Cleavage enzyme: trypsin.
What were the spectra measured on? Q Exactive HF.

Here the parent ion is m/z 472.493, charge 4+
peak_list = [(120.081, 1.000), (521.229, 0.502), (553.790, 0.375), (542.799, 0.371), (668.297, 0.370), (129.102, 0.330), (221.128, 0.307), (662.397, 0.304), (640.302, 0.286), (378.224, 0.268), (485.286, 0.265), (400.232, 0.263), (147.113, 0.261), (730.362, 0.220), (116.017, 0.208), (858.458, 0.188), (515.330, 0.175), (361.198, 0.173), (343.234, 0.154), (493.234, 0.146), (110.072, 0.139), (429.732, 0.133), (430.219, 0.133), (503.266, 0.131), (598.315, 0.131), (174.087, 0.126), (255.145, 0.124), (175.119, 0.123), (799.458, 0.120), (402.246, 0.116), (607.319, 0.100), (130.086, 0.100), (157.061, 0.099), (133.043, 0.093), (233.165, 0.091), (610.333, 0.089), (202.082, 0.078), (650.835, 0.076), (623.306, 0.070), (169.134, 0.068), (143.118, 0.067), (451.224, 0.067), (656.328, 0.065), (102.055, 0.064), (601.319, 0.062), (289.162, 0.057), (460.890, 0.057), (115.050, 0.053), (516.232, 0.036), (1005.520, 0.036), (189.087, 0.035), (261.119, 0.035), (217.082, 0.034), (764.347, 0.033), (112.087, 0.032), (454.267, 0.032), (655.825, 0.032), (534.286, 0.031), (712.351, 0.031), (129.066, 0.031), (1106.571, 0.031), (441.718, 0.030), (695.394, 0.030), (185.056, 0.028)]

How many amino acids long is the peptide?
15 residues long.

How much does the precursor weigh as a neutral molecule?
Applying (m/z − 1.00728) × 4 yields 1885.943 Da.

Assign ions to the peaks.
y1 at 147.113, y3 at 343.234, y5 at 601.319, y6 at 730.362, y7 at 858.458, y7^2+ at 429.732, y8 at 1005.520, y8^2+ at 503.266, y9 at 1106.571, y9^2+ at 553.790, y10^2+ at 610.333, b3 at 361.198, b4 at 521.229, b4^2+ at 261.119, b5 at 668.297, b7^2+ at 441.718, y1-H2O at 129.102, y1-NH3 at 130.086, y4-H2O at 454.267, y6-H2O at 712.351, b6-NH3 at 764.347, a4 at 493.234, a5 at 640.302, int(KEEE) at 516.232, E immonium at 102.055, R-NH3 immonium at 112.087, F immonium at 120.081, C(cam) immonium at 133.043

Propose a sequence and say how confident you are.
- RGFC(cam)FITFKEEEPVK [99%]

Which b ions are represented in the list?
b3, b4, b5 and b7.

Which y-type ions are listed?
y1, y3, y5, y6, y7, y8, y9 and y10.

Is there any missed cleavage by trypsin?
Yes, 2: after R1 and K9.

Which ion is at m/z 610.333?
At m/z 610.333 the ion is y10^2+, which denotes the last 10 residues (ITFKEEEPVK), charge 2+.